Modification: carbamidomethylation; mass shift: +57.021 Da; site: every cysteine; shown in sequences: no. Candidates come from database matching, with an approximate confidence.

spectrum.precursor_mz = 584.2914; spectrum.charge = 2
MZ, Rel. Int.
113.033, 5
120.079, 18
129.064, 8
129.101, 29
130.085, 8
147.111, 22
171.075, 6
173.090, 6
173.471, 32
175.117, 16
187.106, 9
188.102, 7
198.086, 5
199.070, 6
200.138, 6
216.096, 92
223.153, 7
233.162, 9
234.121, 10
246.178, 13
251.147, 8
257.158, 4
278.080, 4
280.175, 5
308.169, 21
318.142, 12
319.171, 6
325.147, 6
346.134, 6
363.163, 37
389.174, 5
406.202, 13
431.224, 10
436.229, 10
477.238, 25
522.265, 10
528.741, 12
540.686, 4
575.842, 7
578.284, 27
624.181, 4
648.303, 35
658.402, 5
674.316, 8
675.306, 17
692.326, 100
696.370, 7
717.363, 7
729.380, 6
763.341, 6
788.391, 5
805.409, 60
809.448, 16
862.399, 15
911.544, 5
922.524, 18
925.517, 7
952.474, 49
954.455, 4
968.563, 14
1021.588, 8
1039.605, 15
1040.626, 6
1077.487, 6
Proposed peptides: {"TNFLNTASGSR": "very strong"}
Chemical formula: C48H78N16O18; Monoisotopic mass: 1166.5680 Da; Mass error: +0.2 ppm; Matched intensity: 51%; Protein: Collagen alpha-6(VI) chain (H4Q32_017381, A0ABQ8LZM1); Species: Labeo rohita; Neutral mass: 1166.568 Da
Annotation:
175.117 y1
319.171 y3
406.202 y4
477.238 y5
578.284 y6
692.326 y7
805.409 y8
952.474 y9
216.096 b2
363.163 b3
389.174 y4-NH3
675.306 y7-NH3
198.086 b2-H2O
199.070 b2-NH3
346.134 b3-NH3
188.102 a2
173.090 internal-TA
120.079 immonium F
Further peaks fit a co-eluting peptide: KAGPGVGELIVK, charge 2, m/z 584.36; its peaks: y1 147.111, b2 200.138, y2 246.178, b3 257.158, b9 809.448, y9 911.544, b10 922.524, y10 968.563, b11 1021.588, y11 1039.605

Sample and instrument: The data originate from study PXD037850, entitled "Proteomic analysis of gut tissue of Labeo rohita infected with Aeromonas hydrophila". Sample species: Labeo rohita. Proteomic comparison of intestine tissue of Labeo rohita (rohu) infected with Aeromonas hydrophila versus PBS-injected controls, sampled 48 hours after challenge. Label-free discovery proteomics on four pooled samples per group, with targeted SRM validation. SDS lysis, FASP trypsin digestion, C18 tip cleanup; 1 ug peptides on Easy-nLC 1200 with Orbitrap Fusion, 120 min gradient, DDA, label-free quantification. Conditions of this sample: material: intestine tissue; treatment: vehicle (PBS injection); time: 48 hours post infection. Digestion protease: trypsin. MS2 spectra: HCD, acquired on Orbitrap Fusion.